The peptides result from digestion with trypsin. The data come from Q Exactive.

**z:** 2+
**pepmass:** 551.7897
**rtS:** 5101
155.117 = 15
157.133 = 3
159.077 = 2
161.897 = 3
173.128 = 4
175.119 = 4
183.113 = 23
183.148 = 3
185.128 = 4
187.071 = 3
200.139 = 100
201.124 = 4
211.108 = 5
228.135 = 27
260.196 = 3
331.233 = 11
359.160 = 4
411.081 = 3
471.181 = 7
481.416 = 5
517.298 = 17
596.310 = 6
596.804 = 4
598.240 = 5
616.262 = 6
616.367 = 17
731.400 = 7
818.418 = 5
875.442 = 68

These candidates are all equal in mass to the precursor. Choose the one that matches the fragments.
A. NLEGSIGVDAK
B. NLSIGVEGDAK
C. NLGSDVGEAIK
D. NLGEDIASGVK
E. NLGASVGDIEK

C fits best. Matched b and y ions per candidate: 2 for A, 2 for B, 8 for C, 3 for D and 3 for E.

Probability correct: 99%
Assigned peaks: 157.13 internal AI-CO; 159.08 internal GE-CO; 185.13 internal AI; 187.07 internal GE; 200.14 a2; 211.11 b2-NH3; 228.14 b2; 260.20 y2; 331.23 y3; 517.30 y5; 616.37 y6; 731.40 y7; 818.42 y8; 875.44 y9